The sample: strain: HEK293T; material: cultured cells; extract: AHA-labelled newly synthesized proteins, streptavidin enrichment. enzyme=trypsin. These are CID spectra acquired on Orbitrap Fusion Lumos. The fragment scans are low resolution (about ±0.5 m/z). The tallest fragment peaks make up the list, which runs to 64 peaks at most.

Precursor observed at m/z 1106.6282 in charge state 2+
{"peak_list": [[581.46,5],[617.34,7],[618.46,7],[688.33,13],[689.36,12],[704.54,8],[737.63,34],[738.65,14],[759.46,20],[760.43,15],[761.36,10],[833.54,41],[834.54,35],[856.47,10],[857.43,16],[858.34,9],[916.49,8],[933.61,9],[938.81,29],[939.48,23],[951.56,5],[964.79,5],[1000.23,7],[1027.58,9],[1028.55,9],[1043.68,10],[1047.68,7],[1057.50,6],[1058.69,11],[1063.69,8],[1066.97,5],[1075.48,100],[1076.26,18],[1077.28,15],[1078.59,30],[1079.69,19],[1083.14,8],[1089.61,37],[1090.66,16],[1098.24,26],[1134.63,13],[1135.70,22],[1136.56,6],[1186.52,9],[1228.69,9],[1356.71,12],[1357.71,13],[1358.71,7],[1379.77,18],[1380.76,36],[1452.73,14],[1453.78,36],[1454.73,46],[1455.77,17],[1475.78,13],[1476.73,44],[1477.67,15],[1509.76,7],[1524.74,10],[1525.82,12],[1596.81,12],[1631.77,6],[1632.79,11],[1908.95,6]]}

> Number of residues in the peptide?
It has 10 residues.

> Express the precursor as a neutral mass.
Taking the proton mass 1.00728 off the m/z and then multiplying by 2 gives 2211.242 Da.

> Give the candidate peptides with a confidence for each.
(tmtpro)-K(tmtpro)PEDWDERPK(tmtpro)
Assignment confidence: very likely, 95%

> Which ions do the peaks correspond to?
704.54 [y3]; 737.63 [b1]; 738.65 [b1 iso1]; 833.54 [y4]; 1078.59 [b4]; 1079.69 [b4 iso1]; 1134.63 [y6]; 1379.77 [b6]; 1475.78 [y9]

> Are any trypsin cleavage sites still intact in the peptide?
Zero missed sites.

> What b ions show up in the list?
b1, b4 and b6.